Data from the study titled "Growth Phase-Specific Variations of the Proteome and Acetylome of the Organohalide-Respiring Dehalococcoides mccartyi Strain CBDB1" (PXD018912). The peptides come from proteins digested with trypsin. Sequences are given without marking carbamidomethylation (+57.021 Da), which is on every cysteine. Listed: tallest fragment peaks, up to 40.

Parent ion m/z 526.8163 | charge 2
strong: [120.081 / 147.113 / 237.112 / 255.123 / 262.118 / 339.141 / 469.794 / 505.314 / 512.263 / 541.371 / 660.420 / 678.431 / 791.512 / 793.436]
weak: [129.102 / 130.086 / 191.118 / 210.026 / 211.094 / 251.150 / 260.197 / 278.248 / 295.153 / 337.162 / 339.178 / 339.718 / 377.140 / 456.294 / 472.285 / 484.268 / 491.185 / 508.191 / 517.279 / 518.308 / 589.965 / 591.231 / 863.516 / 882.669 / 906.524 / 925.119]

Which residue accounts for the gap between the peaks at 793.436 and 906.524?
With a residue mass of 113.084, leucine or isoleucine (L/I) matches the gap of 113.088.

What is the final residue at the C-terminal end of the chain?
The residue is lysine (K).

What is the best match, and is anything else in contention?
  (+43.01)-AFLHPALLK [0.85]

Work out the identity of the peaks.
147.11 y1; 260.20 y2; 541.37 y5; 678.43 y6; 339.72 y6++; 791.51 y7; 469.79 y8++; 262.12 b2; 512.26 b4; 793.44 b7; 906.52 b8; 129.10 y1-H2O; 130.09 y1-NH3; 484.27 a4; 518.31 prec-NH3++; 251.15 internal LH; 120.08 imm(F)

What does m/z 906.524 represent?
It is b8 at m/z 906.524: the first 8 residues (AFLHPALL), charge 1+.

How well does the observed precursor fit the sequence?
Error +0.2 ppm vs. calculated m/z 526.8162.

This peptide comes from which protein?
Diaminopimelate decarboxylase (lysA, A0A916KM01), residues 71 to 79.